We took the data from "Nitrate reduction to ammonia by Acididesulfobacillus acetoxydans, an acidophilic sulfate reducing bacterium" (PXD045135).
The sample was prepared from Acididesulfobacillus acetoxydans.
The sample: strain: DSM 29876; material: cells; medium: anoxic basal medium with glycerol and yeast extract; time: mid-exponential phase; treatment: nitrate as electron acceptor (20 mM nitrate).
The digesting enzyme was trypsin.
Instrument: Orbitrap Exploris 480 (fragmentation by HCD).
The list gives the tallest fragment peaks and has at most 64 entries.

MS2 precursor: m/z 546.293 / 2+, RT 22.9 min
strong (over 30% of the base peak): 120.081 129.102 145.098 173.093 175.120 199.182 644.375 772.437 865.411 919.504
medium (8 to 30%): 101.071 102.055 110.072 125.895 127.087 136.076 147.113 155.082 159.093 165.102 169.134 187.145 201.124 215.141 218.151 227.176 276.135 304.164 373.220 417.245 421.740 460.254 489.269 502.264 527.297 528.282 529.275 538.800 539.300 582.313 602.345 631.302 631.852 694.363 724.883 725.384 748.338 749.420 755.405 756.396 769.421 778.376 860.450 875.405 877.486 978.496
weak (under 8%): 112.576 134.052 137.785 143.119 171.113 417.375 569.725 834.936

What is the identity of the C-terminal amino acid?
Arginine (R).

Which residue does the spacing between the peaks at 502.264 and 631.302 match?
A residue mass of 129.043, that of glutamate (E), matches the observed gap of 129.038.

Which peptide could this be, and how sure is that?
  LLSFEEPTR | firm, 99%

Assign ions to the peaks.
immonium E: 102.06
immonium F: 120.08
y1: 175.12
a2: 199.18
b2: 227.18
y3: 373.22
y4: 502.26
y5: 631.30
y6: 778.38
y7: 865.41
y8: 978.50